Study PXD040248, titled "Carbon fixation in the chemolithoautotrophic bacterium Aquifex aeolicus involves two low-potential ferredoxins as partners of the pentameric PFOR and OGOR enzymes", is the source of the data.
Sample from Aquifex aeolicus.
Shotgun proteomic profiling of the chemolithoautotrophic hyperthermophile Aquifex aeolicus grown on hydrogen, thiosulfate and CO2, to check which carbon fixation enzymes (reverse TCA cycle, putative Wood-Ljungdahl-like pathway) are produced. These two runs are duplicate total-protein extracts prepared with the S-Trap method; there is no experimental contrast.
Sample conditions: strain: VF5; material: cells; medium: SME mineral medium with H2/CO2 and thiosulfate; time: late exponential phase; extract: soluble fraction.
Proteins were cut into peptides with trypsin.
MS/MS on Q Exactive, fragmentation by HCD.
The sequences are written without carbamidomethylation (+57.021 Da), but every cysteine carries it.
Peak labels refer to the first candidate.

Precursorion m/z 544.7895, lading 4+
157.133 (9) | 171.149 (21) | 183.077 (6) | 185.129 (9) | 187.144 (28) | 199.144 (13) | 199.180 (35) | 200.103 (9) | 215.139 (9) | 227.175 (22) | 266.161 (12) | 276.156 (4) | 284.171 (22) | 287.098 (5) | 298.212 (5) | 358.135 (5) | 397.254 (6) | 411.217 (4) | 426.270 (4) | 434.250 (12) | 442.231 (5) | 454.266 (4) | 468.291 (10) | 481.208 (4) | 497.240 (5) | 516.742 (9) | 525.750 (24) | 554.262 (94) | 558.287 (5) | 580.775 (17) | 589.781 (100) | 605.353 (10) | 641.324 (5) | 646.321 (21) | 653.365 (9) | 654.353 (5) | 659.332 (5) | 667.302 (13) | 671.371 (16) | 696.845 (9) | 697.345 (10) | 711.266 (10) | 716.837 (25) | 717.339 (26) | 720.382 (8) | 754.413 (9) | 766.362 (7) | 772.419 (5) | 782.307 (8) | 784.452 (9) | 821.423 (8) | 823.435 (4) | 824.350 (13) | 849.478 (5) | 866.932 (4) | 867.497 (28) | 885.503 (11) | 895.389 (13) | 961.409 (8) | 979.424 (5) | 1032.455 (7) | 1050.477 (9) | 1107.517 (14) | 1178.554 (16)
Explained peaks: int LA-28 (157.133) | int LA (185.129) | int LT-28 (187.144) | a2 (199.180) | int AQ (200.103) | int LT (215.139) | b2 (227.175) | y2-18 (266.161) | y2 (284.171) | int GGGD (287.098) | b3 (298.212) | y3 (397.254) | y7^2 (411.217) | b4 (426.270) | y4 (468.291) | y9^2 (497.240) | y10-18^2 (516.742) | y10^2 (525.750) | y11^2 (554.262) | y12-18^2 (580.775) | y12^2 (589.781) | y5 (605.353) | y13^2 (646.321) | b7-18 (653.365) | b7 (671.371) | y14^2 (696.845) | y14^2 M+1 (697.345) | y6 (720.382) | b8 (784.452) | y7 (821.423) | y18-18^2 (866.932) | b9-18 (867.497) | b9 (885.503) | y11 (1107.517) | y12 (1178.554)
Hits:
#1 LLAQSSALTIAGGGDTDHAIHK | high, 99%
Elemental formula: C93H154N28O32; Monoisotopic mass: 2175.1284 Da; Mass error: +0.2 ppm; Cleavages seen: 16 of 21; Source protein: Phosphoglycerate kinase (pgk, O66519); Location: 339-360; Protein's organism: Aquifex aeolicus; Order taken from the database: S5-A7, G14-D15, H21-K22